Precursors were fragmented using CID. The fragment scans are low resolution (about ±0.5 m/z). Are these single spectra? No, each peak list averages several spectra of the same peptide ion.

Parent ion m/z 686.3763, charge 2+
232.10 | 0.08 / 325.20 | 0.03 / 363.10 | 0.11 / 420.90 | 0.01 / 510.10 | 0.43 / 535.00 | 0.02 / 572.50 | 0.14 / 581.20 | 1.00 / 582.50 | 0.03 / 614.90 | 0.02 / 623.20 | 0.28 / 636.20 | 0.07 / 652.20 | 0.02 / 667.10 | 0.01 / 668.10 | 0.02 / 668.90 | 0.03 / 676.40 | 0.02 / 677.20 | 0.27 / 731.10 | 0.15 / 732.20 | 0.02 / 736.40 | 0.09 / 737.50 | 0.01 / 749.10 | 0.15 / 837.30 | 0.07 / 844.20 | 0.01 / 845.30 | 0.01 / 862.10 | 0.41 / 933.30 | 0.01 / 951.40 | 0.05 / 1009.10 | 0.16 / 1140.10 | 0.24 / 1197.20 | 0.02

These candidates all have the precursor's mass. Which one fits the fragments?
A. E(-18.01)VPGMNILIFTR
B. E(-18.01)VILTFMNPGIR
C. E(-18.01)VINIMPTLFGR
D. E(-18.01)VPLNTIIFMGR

Answer: D
Matching b and y ions: 2 for A, 2 for B, 3 for C and 15 for D.

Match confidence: confident, 99%
Labelled peaks: 232.10 y2, 363.10 y3, 510.10 y4, 623.20 y5, 736.40 y6, 837.30 y7, 951.40 y8, 581.20 y10^2, 636.20 b6, 749.10 b7, 862.10 b8, 572.50 y10-H2O^2, 731.10 b7-H2O, 677.20 prec-H2O^2, 737.50 y6 M+1